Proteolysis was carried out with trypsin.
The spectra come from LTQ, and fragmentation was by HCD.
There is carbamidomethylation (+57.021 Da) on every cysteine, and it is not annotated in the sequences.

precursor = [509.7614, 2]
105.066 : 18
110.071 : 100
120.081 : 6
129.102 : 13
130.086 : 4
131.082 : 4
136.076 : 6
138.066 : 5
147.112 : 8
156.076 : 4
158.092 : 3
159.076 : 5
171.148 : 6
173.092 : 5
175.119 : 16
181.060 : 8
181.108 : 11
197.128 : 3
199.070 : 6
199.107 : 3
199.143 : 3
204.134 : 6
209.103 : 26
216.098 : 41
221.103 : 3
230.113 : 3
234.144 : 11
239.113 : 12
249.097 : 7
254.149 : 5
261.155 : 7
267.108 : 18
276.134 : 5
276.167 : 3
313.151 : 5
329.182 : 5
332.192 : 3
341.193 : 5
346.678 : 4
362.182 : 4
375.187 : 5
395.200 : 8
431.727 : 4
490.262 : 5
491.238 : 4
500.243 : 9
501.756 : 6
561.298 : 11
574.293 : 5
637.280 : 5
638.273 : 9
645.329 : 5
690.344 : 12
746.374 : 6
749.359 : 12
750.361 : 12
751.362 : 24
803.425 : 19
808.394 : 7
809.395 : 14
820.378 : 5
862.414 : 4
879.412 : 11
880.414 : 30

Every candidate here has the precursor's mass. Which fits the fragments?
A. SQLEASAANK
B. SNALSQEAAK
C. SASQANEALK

Best fit: A
b and y ions matched to peaks: 9 for A, 1 for B and 2 for C.

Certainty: almost certain, 99%
Annotated peaks:
216.098,b2
803.425,y8
129.102,y1-H2O
690.344,y7
561.298,y6
147.112,y1
261.155,y2
199.070,b2-NH3
490.262,y5
329.182,b3
130.086,y1-NH3
332.192,y3